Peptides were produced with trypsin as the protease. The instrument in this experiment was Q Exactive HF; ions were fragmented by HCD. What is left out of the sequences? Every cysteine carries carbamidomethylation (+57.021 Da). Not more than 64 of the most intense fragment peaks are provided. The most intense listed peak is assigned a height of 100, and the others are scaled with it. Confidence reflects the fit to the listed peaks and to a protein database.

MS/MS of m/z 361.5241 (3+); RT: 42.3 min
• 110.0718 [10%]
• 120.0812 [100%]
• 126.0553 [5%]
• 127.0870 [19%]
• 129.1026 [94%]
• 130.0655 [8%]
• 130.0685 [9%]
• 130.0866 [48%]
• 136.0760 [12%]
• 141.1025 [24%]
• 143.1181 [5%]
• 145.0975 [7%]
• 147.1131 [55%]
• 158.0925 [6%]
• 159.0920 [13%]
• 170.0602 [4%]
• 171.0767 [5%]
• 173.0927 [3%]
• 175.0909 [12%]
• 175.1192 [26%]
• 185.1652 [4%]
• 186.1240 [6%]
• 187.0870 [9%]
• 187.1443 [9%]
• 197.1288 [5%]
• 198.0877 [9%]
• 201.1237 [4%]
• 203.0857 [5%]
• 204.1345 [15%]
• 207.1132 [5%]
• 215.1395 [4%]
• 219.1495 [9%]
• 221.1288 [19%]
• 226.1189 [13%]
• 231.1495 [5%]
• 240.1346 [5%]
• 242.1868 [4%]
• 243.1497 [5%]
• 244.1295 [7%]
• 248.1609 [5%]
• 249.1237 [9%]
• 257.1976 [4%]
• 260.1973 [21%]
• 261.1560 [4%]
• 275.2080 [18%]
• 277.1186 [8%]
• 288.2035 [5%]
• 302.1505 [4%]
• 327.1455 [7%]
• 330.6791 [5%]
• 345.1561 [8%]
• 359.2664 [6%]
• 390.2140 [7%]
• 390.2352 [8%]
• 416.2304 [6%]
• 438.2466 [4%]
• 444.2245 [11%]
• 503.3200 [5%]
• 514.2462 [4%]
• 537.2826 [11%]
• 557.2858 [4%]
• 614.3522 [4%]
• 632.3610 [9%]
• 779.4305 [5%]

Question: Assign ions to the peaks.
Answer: 147.1131 is y1 +K | 275.2080 is y2 +K | 390.2352 is y3 +D | 503.3200 is y4 +I | 632.3610 is y5 +E | 779.4305 is y6 +F | 203.0857 is b2 +MA | 129.1026 is y1-18 | 130.0866 is y1-17 | 257.1976 is y2-18 | 614.3522 is y5-18 | 175.0909 is a2 | 120.0812 is F immonium

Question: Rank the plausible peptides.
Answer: MATFEIDKK, probability 0.99

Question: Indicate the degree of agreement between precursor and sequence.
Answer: Referenced to the computed m/z of 361.5232, the error is +2.5 ppm.

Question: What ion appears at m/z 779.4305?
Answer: The peak at m/z 779.4305 belongs to y6, i.e. the last 6 residues (FEIDKK), charge 1+.

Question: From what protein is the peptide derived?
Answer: Insulin-degrading enzyme (Ide, Q9JHR7), residues 649 to 657.

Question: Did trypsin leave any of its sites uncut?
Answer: missed=1; after K8.